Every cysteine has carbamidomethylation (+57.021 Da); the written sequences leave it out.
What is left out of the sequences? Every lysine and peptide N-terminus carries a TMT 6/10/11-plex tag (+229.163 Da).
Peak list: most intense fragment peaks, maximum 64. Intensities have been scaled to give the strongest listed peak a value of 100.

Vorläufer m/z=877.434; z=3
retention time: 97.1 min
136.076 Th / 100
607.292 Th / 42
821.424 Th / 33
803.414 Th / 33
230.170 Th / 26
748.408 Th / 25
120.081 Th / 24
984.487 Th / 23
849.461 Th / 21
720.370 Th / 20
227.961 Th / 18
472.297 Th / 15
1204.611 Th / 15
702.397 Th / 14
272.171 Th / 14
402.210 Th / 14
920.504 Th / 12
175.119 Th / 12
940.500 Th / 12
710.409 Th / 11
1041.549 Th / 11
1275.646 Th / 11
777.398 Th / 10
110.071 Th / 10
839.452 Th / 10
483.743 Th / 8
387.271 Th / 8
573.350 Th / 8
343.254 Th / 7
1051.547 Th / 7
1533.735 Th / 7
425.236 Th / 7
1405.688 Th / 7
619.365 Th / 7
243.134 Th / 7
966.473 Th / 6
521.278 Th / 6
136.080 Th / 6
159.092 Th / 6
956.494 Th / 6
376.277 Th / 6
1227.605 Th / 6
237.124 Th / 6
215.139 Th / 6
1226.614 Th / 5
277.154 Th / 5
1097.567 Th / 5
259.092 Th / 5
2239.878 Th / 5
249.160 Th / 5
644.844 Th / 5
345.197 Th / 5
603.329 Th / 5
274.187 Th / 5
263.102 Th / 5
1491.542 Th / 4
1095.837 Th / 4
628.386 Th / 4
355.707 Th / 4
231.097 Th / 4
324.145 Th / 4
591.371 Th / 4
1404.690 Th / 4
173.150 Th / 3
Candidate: DFDLTYLEEAYTTEHWLVR
Certainty: firm, 99%
Could also be: -
Calculated mass: 2629.2903 Da; Bonds covered: 17 of 18; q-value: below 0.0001; Species: Drosophila melanogaster; Measured neutral mass: 2629.280 Da; Order not fixed by the main ion series: F2-D3
Assigned peaks: Imm-H = 110.071; Imm-F = 120.081; Imm-Y = 136.076; Imm-W = 159.092; y1 = 175.119; LT internal = 215.139; cleaved tag = 230.170; TE internal = 231.097; LE internal = 243.134; YL-CO internal = 249.160; EE internal = 259.092; FD internal = 263.102; y2 = 274.187; YL internal = 277.154; HW internal = 324.145; b1 = 345.197; y5²⁺ = 355.707; y3 = 387.271; y8²⁺ = 521.278; y4 = 573.350; b3 = 607.292; y5 = 710.409; b4 = 720.370; b5-H2O = 803.414; b5 = 821.424; y6 = 839.452; y7 = 940.500; a6 = 956.494; b6-H2O = 966.473; b6 = 984.487; y8 = 1041.549; b7 = 1097.567; y9 = 1204.611; b8 = 1226.614; y10 = 1275.646; y11 = 1404.690; y12 = 1533.735

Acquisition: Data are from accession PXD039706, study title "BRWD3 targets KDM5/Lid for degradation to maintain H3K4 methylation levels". The sample was sourced from Drosophila melanogaster. Sample details: material: embryos; time: 18-24 h after egg laying; extract: anti-HA immunoprecipitation; mixed conditions: BRWD3-HA IP and Oregon-R control IP, 3 replicates each. The peptides result from digestion with trypsin. Acquired on Orbitrap Fusion with HCD.